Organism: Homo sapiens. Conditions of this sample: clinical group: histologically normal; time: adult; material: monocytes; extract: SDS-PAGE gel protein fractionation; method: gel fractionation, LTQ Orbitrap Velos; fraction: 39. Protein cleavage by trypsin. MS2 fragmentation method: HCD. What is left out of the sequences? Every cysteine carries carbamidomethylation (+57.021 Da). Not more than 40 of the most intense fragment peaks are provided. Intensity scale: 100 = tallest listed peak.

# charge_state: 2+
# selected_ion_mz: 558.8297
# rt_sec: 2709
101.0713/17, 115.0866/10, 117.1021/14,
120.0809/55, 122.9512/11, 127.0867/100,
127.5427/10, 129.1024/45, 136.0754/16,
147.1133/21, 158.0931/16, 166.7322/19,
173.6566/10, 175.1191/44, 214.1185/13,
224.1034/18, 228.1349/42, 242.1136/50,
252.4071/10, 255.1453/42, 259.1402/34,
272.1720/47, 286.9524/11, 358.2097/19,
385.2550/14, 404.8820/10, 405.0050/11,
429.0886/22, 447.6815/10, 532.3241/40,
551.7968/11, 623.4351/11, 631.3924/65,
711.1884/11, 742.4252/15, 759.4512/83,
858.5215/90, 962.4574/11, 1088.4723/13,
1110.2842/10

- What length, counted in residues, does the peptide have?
  9 amino acid residues.

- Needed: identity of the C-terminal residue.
  It is arginine (R).

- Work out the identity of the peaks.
  175.1191 (y1 +R) | 272.1720 (y2 +P) | 385.2550 (y3 +L) | 532.3241 (y4 +F) | 631.3924 (y5 +V) | 759.4512 (y6 +Q) | 858.5215 (y7 +V) | 259.1402 (b2 +[+43.0058]-SK) | 358.2097 (b3 +V) | 158.0931 (y1-NH3) | 255.1453 (y2-NH3) | 742.4252 (y6-NH3) | 242.1136 (b2-NH3) | 228.1349 (internal-VQ) | 101.0713 (imm Q) | 120.0809 (imm F)

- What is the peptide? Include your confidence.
  [+43.0058]-SKVQVFLPR - 99%